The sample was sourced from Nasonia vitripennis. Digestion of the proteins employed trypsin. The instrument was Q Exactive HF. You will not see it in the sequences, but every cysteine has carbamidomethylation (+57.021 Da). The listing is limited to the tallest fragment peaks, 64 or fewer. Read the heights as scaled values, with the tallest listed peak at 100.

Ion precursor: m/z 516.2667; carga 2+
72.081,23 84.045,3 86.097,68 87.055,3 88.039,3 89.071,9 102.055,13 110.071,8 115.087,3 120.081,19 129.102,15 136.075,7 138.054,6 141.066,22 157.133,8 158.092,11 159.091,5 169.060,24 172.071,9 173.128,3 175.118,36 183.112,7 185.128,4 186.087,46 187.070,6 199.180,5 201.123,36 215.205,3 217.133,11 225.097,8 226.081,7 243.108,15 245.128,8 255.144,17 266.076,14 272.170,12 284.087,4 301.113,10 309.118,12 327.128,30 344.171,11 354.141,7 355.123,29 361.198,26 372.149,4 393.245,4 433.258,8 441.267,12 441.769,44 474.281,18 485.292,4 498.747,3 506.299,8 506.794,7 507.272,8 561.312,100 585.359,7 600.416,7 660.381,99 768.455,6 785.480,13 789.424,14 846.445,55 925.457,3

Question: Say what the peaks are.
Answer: y4 at 561.312; y5 at 660.381; imm L/I at 86.097; y7 at 846.445; b2 at 186.087; y1 at 175.118; internal-SI at 201.123; b4-17 at 355.123; y2 at 361.198; b2-17 at 169.060; imm V at 72.081; y3 at 474.281; b3 at 243.108; y6 at 789.424; imm E at 102.055; a2 at 158.092; y2-17 at 344.171; internal-NGE at 301.113; internal-NG at 172.071; b3-18 at 225.097; internal-SI-18 at 183.112; b3-17 at 226.081; b4-18 at 354.141; internal-GE at 187.070; imm W at 159.091; b4 at 372.149; imm E-18 at 84.045; imm N at 87.055; internal-SI-28 at 173.128

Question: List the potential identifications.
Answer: {"ANGEVSIWR": "99%"}

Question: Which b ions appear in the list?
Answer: b2, b3 and b4.